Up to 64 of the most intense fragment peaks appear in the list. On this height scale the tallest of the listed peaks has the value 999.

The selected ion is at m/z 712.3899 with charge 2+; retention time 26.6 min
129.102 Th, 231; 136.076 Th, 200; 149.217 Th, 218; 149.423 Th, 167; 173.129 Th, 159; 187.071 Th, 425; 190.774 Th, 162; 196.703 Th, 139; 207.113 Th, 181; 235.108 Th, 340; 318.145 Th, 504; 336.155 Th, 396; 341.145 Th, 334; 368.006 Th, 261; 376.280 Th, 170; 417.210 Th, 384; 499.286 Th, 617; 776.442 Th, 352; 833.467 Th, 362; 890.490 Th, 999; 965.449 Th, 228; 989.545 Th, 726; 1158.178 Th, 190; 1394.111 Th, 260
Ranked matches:
#1 AYTVVGGPPGGPPVR (confidence 90%)
PTMs: none
Formula: C65H102N18O18
Mass error: +2.3 ppm
Cleavages seen: 6 of 14
Observed mass: 1422.765 Da
Interpreted peaks: y10 at 890.49 | y11 at 989.55 | b3-H2O at 318.15 | b3 at 336.16 | b4-H2O at 417.21 | y9 at 833.47 | y8 at 776.44 | b2 at 235.11 | immonium Y at 136.08 | a2 at 207.11

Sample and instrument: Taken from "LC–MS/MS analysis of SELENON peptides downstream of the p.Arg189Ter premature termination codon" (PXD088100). Biological source: Homo sapiens. Whole-cell lysates or FLAG immunoprecipitates were gel-separated, reduced, alkylated and digested in-gel with trypsin. Analysis used EASY-nLC 1000 nano-LC-MS/MS on a Q Exactive Plus. Conditions of this sample: strain: HEK293; material: cultured cells; genotype: expressing wild-type SELENON (FLAG-tagged); treatment: sodium selenite; dose: 1 µM; extract: whole-cell lysate, gel-separated. Digestion: trypsin. The technique used to fragment the peptides was HCD.